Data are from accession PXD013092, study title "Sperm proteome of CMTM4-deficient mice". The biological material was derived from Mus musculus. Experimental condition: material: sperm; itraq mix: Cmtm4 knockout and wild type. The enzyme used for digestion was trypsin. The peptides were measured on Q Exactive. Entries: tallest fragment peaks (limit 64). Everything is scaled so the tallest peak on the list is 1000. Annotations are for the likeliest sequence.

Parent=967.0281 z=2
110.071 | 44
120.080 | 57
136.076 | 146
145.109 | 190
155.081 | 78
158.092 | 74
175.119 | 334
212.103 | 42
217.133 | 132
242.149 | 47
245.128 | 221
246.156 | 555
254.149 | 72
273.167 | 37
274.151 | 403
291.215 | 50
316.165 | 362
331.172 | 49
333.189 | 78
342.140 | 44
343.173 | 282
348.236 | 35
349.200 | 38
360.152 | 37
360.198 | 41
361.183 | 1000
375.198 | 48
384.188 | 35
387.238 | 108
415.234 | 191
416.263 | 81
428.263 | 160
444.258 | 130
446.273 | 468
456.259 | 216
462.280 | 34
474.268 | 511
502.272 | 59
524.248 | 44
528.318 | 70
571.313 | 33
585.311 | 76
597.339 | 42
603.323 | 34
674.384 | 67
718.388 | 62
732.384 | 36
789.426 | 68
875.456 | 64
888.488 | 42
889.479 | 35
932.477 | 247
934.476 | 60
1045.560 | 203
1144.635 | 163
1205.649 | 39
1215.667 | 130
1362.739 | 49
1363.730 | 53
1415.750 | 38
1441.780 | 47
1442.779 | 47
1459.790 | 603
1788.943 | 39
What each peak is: y1 +R = 175.119, y2 +A = 246.156, y3 +E = 375.198, y6 +TVV = 674.384, y8 +SN = 875.456, y9 +G = 932.477, y10 +I = 1045.560, y11 +V = 1144.635, y12 +A = 1215.667, y13 +F = 1362.739, b1 +[iTRAQ4plex]-E = 274.151, b2 +S = 361.183, b3 +I = 474.268, b4 +P = 571.313, b5 +F = 718.388, b6 +A = 789.426, b7 +V = 888.488, b13 = 1459.790, y1-NH3 = 158.092, b2-H2O = 343.173, b3-H2O = 456.259, b13-H2O = 1441.780, a2 = 333.189, a3 = 446.273, int. PF-CO = 217.133, int. PF = 245.128, int. PFA = 316.165, int. GSNT = 360.152, int. PFAV = 415.234, int. PFAVI = 528.318, imm(F) = 120.080, cleaved tag = 145.109, b13-H2O 13C = 1442.779
Best candidate: [iTRAQ4plex]-ESIPFAVIGSNTVVEAR, 0.99
Elemental formula: C83[13C]3H141N22[15N]O27
Calculated mass: 1932.0438 Da
Mass error: -1.1 ppm
Explained intensity: 79%
Cleavages seen: 14 of 16
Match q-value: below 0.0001
From protein: Septin-4 (Septin4, P28661)
Protein positions: 340-356
Observed mass: 1932.042 Da